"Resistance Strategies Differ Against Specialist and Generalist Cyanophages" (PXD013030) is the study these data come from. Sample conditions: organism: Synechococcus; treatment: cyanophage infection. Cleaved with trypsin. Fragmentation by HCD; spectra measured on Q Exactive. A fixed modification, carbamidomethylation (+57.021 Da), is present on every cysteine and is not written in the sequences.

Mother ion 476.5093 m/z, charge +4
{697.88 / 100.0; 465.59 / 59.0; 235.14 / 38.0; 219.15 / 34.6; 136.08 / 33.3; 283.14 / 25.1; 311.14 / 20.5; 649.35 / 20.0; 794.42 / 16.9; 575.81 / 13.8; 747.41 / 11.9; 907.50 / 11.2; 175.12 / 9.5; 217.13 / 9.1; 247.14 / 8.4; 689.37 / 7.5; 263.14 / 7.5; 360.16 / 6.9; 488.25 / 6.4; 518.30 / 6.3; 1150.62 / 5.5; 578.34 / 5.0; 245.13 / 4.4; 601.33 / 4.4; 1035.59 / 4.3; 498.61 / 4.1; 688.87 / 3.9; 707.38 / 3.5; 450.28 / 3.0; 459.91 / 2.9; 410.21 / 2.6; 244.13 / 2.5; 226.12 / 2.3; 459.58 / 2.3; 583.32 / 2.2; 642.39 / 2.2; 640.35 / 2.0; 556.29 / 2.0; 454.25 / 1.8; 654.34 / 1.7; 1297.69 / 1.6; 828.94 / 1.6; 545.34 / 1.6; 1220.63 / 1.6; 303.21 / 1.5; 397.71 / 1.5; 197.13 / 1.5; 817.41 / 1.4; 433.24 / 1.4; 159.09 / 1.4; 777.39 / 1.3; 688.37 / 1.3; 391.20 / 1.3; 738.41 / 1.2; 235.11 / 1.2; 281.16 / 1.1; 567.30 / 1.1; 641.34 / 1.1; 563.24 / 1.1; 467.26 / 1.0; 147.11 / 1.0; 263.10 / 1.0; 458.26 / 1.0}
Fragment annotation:
m/z 697.88: y11++
m/z 465.59: y11+++
m/z 235.14: internal-YV-CO
m/z 219.15: a2+
m/z 136.08: Imm-Y
m/z 283.14: internal-FY-CO
m/z 311.14: internal-FY
m/z 649.35: y10++
m/z 794.42: y6+
m/z 575.81: y9++
m/z 747.41: y12++
m/z 907.50: y7+
m/z 175.12: y1+
m/z 217.13: y3-NH3++
m/z 247.14: b2+
m/z 689.37: y5-H2O+
m/z 263.14: internal-YV
m/z 360.16: internal-PFD
m/z 488.25: internal-PFDK
m/z 518.30: y8++
m/z 1150.62: y9+
m/z 578.34: y4+
m/z 245.13: internal-PF
m/z 601.33: internal-PFDKL
m/z 1035.59: y8+
m/z 498.61: y12+++
m/z 688.87: y11-H2O++
m/z 707.38: y5+
m/z 450.28: y3+
m/z 410.21: b3+
m/z 244.13: internal-DK
m/z 640.35: y10-H2O++
m/z 454.25: y7++
m/z 654.34: b11-H2O++
m/z 1297.69: y10+
m/z 828.94: y13++
m/z 303.21: y2+
m/z 397.71: y6++
m/z 197.13: internal-VP
m/z 433.24: y10+++
m/z 777.39: y6-NH3+
m/z 688.37: internal-PFDKLS
m/z 391.20: internal-FDK
m/z 738.41: y12-H2O++
m/z 235.11: internal-FD-CO
m/z 281.16: y4-NH3++
m/z 567.30: y9-NH3++
m/z 263.10: internal-FD
m/z 458.26: internal-KLSE
Suggested sequence: VFYVPFDKLSEQFKR (prob. 99%)
Matched intensity: 96%; Residues the ladder does not order: V1-F2